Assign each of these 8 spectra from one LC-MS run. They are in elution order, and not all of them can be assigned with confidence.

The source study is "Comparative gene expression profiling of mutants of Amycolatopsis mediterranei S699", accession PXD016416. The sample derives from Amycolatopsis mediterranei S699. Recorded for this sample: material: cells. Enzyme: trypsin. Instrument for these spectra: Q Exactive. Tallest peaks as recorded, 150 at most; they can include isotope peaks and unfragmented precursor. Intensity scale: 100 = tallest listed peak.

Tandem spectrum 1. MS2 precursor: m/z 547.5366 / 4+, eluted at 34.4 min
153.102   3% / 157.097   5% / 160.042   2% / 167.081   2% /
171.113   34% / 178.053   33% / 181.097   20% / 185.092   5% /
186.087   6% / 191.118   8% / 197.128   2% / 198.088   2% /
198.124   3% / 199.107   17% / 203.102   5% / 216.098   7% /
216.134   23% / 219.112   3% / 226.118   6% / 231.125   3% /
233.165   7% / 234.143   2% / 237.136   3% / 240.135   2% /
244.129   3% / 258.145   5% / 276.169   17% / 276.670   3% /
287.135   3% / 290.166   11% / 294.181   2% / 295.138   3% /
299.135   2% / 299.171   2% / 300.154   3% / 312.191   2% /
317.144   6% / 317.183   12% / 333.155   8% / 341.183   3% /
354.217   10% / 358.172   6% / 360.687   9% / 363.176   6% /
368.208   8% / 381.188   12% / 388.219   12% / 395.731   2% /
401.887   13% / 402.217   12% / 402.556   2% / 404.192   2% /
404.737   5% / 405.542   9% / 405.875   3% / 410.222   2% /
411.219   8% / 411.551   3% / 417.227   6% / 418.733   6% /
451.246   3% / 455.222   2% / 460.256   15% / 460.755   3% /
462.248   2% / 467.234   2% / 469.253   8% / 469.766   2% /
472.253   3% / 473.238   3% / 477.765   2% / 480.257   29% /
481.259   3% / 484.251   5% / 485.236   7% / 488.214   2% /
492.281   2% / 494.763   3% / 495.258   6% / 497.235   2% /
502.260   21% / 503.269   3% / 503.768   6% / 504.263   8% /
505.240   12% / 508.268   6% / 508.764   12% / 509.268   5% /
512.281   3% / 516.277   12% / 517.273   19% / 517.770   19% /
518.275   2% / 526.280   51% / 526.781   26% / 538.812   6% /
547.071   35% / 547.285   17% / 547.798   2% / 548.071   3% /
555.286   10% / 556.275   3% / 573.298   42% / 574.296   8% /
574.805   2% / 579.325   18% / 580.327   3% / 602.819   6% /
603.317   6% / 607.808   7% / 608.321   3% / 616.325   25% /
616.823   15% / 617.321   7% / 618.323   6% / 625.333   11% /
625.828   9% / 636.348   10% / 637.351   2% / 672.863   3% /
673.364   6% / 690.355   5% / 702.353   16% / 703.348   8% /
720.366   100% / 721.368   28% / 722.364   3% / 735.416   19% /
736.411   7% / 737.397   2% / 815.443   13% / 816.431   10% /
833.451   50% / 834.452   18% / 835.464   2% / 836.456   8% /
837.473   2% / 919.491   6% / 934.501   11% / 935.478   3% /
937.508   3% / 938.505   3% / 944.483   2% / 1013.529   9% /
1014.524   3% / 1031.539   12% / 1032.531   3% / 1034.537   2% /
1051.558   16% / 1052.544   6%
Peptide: no peptide assigned

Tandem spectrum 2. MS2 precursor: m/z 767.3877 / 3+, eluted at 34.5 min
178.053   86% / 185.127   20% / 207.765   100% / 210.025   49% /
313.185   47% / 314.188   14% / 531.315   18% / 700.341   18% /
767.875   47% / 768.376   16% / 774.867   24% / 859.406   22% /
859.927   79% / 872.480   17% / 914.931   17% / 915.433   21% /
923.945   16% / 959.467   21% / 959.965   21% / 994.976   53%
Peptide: not identified

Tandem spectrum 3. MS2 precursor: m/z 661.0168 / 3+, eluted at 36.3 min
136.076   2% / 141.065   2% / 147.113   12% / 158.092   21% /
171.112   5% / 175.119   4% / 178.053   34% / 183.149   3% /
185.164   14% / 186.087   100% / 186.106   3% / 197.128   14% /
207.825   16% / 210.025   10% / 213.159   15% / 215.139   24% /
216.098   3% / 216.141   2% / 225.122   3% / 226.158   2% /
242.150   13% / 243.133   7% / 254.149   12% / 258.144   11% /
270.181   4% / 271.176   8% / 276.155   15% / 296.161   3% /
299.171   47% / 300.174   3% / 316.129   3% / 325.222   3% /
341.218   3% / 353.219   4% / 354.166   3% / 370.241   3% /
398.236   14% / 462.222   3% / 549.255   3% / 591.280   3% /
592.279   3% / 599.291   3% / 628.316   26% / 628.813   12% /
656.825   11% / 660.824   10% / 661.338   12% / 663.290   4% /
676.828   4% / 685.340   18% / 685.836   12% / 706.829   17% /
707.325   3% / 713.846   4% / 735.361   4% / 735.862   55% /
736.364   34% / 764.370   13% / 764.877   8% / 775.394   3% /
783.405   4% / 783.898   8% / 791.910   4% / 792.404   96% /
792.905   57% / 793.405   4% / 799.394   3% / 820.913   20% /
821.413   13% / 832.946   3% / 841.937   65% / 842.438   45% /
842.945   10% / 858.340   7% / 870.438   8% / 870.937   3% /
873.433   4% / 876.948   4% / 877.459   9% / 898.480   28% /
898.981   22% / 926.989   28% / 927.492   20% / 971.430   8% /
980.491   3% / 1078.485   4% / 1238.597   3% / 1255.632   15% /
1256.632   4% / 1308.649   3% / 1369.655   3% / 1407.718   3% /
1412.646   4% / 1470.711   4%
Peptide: none found

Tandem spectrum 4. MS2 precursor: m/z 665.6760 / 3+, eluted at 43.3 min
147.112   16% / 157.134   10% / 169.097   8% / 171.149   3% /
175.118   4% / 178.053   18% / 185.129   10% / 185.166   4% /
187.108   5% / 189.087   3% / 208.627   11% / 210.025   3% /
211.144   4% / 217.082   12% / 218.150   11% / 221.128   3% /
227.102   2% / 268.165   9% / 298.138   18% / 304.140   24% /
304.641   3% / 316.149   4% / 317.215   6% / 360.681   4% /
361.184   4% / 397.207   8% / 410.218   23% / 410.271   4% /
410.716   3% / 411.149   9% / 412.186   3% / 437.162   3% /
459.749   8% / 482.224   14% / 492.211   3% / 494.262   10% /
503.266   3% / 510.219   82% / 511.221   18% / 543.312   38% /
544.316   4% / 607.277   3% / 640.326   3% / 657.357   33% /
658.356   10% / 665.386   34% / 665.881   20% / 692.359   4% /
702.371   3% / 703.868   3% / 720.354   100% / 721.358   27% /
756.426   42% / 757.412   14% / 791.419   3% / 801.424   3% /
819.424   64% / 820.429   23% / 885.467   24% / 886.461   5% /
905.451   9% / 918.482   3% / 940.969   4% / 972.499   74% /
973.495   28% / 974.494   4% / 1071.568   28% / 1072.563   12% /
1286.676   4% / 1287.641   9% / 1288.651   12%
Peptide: no confident match

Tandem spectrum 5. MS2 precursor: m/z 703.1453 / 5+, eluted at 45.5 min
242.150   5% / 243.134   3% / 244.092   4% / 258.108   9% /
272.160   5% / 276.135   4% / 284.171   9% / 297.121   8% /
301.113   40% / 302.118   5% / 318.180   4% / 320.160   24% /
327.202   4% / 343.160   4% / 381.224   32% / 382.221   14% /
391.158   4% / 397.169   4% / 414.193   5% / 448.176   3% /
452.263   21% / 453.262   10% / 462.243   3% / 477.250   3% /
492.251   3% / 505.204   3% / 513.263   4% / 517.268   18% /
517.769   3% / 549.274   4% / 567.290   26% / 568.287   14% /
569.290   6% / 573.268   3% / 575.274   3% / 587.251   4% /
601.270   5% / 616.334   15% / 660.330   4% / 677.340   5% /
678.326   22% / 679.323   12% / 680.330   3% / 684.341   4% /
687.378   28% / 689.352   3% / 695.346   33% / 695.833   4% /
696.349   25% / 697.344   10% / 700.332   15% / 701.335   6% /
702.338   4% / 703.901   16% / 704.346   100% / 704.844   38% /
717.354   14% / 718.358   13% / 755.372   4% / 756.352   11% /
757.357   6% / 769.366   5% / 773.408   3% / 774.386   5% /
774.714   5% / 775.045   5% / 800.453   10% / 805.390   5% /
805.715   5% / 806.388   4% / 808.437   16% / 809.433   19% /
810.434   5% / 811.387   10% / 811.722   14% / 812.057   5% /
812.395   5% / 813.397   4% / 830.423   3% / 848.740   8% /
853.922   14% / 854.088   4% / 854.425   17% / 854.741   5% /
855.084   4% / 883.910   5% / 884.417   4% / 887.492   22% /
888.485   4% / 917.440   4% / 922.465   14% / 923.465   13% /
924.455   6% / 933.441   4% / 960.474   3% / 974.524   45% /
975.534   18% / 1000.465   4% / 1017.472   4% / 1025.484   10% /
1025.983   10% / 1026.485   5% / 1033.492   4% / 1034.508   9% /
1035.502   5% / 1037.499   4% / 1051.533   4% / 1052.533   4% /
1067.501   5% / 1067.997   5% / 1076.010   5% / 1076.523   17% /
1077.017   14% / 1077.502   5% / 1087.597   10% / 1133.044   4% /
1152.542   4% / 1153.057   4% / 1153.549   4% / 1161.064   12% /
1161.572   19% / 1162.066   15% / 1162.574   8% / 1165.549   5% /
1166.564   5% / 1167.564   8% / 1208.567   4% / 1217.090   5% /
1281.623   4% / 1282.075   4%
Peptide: unknown

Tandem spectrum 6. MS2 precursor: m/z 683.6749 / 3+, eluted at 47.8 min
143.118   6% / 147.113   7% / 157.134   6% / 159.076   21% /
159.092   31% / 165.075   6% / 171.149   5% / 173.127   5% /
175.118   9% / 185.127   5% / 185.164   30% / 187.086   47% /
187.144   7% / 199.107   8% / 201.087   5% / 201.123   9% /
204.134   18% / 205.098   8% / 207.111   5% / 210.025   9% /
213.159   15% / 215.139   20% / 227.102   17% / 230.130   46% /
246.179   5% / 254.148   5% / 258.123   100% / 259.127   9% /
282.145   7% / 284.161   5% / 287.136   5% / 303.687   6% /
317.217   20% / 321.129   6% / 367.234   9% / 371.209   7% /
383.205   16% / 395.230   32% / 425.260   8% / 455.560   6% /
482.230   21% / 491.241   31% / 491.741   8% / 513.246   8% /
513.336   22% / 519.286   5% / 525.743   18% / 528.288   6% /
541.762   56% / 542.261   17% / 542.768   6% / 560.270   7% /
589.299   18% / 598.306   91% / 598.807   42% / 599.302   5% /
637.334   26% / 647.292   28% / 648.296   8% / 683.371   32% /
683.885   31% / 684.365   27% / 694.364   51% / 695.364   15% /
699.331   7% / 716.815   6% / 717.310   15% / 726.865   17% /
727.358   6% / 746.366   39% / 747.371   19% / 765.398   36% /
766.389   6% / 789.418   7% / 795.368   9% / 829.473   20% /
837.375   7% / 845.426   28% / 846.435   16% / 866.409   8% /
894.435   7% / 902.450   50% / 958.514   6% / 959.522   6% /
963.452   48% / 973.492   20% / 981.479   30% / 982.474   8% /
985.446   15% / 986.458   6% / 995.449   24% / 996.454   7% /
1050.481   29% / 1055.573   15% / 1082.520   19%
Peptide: none found
Several fragments fit a peptide of similar m/z: SAWALHEAEPETTNPVAVK (3+, m/z 684.01): y1 147.113, b2 159.076, y2 246.179, y3 317.217, y5 513.336, y8 829.473, y9 958.514, y10 1055.573

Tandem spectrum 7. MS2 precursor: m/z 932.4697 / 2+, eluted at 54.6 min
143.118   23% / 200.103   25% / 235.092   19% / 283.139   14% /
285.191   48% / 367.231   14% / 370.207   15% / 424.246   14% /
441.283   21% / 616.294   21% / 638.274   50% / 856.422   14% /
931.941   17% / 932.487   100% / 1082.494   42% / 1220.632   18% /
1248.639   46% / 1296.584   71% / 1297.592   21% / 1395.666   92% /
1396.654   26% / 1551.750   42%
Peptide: none found

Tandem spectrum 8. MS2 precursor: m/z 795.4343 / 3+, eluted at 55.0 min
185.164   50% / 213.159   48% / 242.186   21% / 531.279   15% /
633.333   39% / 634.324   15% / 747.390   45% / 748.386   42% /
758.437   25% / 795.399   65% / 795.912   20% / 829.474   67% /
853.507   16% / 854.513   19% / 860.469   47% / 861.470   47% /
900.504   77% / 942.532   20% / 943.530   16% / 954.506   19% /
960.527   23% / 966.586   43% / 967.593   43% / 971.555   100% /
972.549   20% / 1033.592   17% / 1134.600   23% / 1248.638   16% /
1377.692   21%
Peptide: unidentified